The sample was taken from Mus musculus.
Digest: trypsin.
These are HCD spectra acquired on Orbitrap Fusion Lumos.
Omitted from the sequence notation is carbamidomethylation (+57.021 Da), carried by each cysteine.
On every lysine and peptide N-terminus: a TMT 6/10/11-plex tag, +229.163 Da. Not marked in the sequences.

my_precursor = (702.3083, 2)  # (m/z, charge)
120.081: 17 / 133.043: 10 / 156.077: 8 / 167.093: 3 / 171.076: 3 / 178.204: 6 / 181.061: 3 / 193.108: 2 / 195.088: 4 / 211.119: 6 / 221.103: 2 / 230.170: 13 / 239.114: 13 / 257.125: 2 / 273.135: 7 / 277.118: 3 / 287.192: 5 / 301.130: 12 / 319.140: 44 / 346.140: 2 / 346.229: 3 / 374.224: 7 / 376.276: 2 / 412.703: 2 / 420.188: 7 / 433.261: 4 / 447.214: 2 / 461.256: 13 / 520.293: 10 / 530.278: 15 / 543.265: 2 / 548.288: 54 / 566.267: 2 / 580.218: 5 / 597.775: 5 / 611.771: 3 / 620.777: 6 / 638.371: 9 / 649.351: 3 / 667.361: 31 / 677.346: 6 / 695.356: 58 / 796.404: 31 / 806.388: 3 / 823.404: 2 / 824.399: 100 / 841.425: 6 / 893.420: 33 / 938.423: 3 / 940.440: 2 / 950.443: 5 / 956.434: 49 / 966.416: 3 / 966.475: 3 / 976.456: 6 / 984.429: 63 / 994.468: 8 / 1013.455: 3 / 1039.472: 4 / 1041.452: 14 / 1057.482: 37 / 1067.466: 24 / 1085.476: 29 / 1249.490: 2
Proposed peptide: GSSSFECTHY (high, 99%)
Precursor mass error: -0.4 ppm | Bond coverage: 9 of 9 | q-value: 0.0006 | Protein match: Catechol O-methyltransferase (Comt, O88587) | Protein positions: 228-237 | Precursor neutral mass: 1402.602 Da | Termini: one end was not made by the enzyme | Order not shown by the fragments: none
Ions assigned:
mz,ion
824.40,b6
984.43,b7
695.36,b5
548.29,b4
956.43,a7
319.14,y2
1057.48,a8
667.36,a5
796.40,a6
1085.48,b8
1067.47,b8-H2O
120.08,immonium F
530.28,b4-H2O
230.17,intact tag
239.11,internal-TH
461.26,b3
301.13,y2-H2O
133.04,immonium C(cam)
520.29,a4
374.22,b2
420.19,y3
677.35,b5-H2O
211.12,internal-TH-CO
580.22,y4
287.19,b1
433.26,a3
806.39,b6-H2O
346.23,a2
277.12,internal-FE
966.42,b7-H2O
611.77,b9++
221.10,internal-TH-H2O